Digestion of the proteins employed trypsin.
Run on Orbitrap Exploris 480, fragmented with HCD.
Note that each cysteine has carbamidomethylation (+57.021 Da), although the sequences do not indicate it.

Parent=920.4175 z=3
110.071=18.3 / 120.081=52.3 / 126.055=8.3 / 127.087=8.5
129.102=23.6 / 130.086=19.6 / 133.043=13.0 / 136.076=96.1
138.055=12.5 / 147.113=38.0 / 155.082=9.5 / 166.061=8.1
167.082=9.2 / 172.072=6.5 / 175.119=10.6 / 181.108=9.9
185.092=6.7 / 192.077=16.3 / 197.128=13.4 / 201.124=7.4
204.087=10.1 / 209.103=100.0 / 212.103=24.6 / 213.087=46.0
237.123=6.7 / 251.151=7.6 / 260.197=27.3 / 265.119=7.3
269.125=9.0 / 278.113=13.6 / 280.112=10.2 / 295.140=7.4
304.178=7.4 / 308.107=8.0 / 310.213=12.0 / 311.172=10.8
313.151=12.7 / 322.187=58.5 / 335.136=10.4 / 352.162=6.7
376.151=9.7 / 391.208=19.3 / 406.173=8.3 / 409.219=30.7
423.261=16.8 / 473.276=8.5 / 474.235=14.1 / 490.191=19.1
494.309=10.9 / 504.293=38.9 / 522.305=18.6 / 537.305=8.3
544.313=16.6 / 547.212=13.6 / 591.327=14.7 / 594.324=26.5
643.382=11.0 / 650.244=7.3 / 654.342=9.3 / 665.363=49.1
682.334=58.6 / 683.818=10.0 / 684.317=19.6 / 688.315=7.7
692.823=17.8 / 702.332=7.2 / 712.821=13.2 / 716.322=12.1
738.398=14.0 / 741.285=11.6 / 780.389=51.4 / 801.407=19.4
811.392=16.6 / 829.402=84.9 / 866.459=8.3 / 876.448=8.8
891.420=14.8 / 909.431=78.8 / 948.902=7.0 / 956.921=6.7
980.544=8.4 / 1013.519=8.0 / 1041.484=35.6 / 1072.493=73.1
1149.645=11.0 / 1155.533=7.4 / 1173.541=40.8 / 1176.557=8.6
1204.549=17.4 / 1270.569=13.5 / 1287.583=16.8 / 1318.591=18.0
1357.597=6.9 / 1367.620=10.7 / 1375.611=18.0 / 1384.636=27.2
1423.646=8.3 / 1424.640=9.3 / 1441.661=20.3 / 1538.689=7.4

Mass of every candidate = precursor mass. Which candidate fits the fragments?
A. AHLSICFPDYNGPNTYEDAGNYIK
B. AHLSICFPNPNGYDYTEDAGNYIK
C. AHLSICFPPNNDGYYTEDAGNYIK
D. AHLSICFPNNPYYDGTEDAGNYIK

Answer A: AHLSICFPDYNGPNTYEDAGNYIK.

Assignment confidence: very strong, 99%
Peak labels: 110.07 [immonium H]; 120.08 [immonium F]; 127.09 [internal-GP-CO]; 129.10 [y1-H2O]; 130.09 [y1-NH3]; 133.04 [immonium C(cam)]; 136.08 [immonium Y]; 147.11 [y1]; 155.08 [internal-GP]; 172.07 [internal-NG]; 181.11 [a2]; 185.09 [internal-PD-CO]; 201.12 [internal-LS]; 209.10 [b2]; 212.10 [internal-PN]; 213.09 [internal-PD]; 237.12 [internal-TY-CO]; 251.15 [internal-HL]; 260.20 [y2]; 265.12 [internal-TY]; 269.13 [internal-NGP]; 278.11 [internal-YN]; 280.11 [internal-CF-CO]; 295.14 [internal-PNT-H2O]; 304.18 [b3-H2O]; 308.11 [internal-CF]; 313.15 [internal-PNT]; 322.19 [b3]; 335.14 [internal-YNG]; 376.15 [internal-PDY]; 391.21 [b4-H2O]; 406.17 [internal-AGNY]; 409.22 [b4]; 423.26 [y3]; 474.24 [internal-LSIC]; 490.19 [internal-PDYN]; 494.31 [a5]; 504.29 [b5-H2O]; 522.31 [b5]; 537.31 [y4]; 547.21 [internal-PDYNG]; 594.32 [y5]; 654.34 [a6]; 665.36 [y6]; 682.33 [b6]; 683.82 [y12-H2O²⁺]; 688.32 [b12²⁺]; 692.82 [y12²⁺]; 712.82 [y13-NH3²⁺]; 780.39 [y7]; 801.41 [a7]; 811.39 [b7-H2O]; 829.40 [b7]; 891.42 [y8-H2O]; 909.43 [y8]; 956.92 [y17-H2O²⁺]; 1041.48 [b9]; 1072.49 [y9]; 1155.53 [y10-H2O]; 1173.54 [y10]; 1176.56 [a10]; 1204.55 [b10]; 1270.57 [y11-NH3]; 1287.58 [y11]; 1318.59 [b11]; 1357.60 [b12-H2O]; 1367.62 [y12-NH3]; 1375.61 [b12]; 1384.64 [y12]; 1423.65 [y13-H2O]; 1424.64 [y13-NH3]; 1441.66 [y13]; 1538.69 [y14-NH3]